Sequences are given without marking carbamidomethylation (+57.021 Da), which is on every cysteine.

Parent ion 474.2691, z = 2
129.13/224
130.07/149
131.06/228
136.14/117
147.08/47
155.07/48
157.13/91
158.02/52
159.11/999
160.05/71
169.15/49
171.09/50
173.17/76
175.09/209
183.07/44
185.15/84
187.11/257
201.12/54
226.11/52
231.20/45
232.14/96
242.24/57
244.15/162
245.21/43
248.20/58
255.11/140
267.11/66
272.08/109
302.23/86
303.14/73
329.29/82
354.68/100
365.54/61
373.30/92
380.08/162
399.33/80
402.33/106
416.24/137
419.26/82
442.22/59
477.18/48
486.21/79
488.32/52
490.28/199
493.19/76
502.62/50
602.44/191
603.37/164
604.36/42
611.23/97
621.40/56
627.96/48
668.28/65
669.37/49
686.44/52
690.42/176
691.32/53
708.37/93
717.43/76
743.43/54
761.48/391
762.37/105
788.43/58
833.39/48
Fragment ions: 175.09 -> y1 +R, 272.08 -> y2 +P, 419.26 -> y3 +F, 490.28 -> y4 +A, 603.37 -> y5 +L, 302.23 -> y5(2+), 690.42 -> y6 +S, 761.48 -> y7 +A, 187.11 -> b2 +SV, 157.13 -> y1-H2O, 255.11 -> y2-NH3, 743.43 -> y7-H2O, 169.15 -> b2-H2O, 159.11 -> a2, 604.36 -> y5 isotope, 691.32 -> y6 isotope, 762.37 -> y7 isotope
Interpretation: SVASLAFPR
Estimated confidence: 99%
Calculated monoisotopic mass: 946.5236 Da | Precursor mass error: +0.0 ppm | Bonds covered: 7 of 8 | From protein: Thymidylate kinase (MSMEG_1873, A0QTK1) | Taxon: Mycolicibacterium smegmatis

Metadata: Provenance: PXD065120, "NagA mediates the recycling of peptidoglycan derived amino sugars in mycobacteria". The sample derives from Mycolicibacterium smegmatis. Conditions of this sample: material: whole cells; medium: Middlebrook 7H9; time: mid-exponential phase (OD600 0.8); genotype: wild type. Enzyme: trypsin. Measured on Orbitrap Fusion. Expect fragment mass errors of up to 0.5 m/z.